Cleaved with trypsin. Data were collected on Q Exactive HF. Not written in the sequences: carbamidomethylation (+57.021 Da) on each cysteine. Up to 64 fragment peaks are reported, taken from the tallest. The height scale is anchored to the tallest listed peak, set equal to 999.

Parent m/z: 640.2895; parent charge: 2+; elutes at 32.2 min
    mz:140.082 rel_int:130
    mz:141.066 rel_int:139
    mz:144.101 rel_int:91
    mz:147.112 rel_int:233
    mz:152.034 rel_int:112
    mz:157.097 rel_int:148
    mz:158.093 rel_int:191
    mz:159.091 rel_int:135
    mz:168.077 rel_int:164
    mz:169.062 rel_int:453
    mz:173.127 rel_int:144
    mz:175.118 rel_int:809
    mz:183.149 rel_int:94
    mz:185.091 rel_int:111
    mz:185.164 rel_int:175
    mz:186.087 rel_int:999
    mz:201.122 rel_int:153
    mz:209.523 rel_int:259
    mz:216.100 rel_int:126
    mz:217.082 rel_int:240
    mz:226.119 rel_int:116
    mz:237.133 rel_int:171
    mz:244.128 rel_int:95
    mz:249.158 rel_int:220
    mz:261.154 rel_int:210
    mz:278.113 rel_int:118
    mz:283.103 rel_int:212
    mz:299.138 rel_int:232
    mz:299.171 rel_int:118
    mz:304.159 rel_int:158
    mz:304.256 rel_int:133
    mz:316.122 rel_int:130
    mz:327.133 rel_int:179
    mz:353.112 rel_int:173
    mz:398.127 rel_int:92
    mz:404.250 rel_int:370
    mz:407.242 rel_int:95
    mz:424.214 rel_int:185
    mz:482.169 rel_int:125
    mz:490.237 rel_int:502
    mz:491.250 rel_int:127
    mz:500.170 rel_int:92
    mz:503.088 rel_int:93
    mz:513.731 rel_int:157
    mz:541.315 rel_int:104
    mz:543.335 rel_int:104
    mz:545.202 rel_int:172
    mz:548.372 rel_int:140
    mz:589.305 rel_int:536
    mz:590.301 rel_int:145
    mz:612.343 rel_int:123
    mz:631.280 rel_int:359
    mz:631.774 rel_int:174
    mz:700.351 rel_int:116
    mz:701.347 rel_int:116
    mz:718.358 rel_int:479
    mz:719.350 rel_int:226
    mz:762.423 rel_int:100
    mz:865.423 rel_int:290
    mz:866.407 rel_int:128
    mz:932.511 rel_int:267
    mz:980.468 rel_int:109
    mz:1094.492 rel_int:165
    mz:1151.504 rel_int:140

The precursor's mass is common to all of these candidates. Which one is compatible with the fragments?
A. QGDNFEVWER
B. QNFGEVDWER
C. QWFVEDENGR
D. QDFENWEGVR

Option A. Matched b and y ions per candidate: 9 for A, 4 for B, 2 for C and 2 for D.

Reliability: confident
Ion assignments: 158.093 a2; 159.091 imm W; 168.077 b2-H2O; 169.062 b2-NH3; 175.118 y1; 186.087 b2; 283.103 b3-H2O; 304.159 y2; 398.127 b4-NH3; 424.214 y6-H2O++; 490.237 y3; 545.202 b5-NH3; 589.305 y4; 631.280 precursor-H2O++; 631.774 precursor-NH3++; 700.351 y5-H2O; 718.358 y5; 865.423 y6; 1094.492 y8; 1151.504 y9